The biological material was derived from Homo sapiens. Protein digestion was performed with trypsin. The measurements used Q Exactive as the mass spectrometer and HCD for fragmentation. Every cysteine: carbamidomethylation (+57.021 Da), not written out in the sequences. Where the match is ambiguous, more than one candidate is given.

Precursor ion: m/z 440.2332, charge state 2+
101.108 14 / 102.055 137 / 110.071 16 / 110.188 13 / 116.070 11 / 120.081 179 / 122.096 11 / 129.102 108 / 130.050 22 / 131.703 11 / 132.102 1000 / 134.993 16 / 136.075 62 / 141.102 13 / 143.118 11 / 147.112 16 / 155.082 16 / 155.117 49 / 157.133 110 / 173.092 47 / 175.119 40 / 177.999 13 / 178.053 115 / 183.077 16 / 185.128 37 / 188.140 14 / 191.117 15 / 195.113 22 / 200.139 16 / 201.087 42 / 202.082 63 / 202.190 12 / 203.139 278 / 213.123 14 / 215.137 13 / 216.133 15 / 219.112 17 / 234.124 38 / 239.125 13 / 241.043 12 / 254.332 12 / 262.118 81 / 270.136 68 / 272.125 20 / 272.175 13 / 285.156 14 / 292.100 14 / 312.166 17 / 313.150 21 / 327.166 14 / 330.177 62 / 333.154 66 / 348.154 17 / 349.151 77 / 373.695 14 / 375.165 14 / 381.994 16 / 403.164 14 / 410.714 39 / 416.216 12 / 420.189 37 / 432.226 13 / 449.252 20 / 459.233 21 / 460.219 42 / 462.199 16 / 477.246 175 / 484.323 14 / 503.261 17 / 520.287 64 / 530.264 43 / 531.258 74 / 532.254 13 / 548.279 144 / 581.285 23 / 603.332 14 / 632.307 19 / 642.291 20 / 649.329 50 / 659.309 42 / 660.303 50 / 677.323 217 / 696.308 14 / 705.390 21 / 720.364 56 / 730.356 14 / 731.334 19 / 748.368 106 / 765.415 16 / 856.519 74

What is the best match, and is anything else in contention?
KSNFAEAL
Chance of being right: 0.99

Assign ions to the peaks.
132.102 = y1+ | 203.139 = y2+ | 216.133 = b2+ | 330.177 = b3+ | 477.246 = b4+ | 239.125 = b4++ | 548.279 = b5+ | 677.323 = b6+ | 748.368 = b7+ | 185.128 = y2-H2O+ | 312.166 = b3-H2O+ | 313.150 = b3-NH3+ | 459.233 = b4-H2O+ | 460.219 = b4-NH3+ | 530.264 = b5-H2O+ | 531.258 = b5-NH3+ | 659.309 = b6-H2O+ | 660.303 = b6-NH3+ | 730.356 = b7-H2O+ | 731.334 = b7-NH3+ | 101.108 = a1+ | 188.140 = a2+ | 449.252 = a4+ | 520.287 = a5+ | 649.329 = a6+ | 720.364 = a7+ | 173.092 = int AE-CO | 183.077 = int AE-H2O | 191.117 = int FA-CO | 201.087 = int AE | 202.082 = int SN | 219.112 = int FA | 234.124 = int NF-CO | 262.118 = int NF | 272.125 = int AEA | 333.154 = int NFA | 348.154 = int FAE | 349.151 = int SNF | 420.189 = int SNFA | 462.199 = int NFAE | 102.055 = imm E | 120.081 = imm F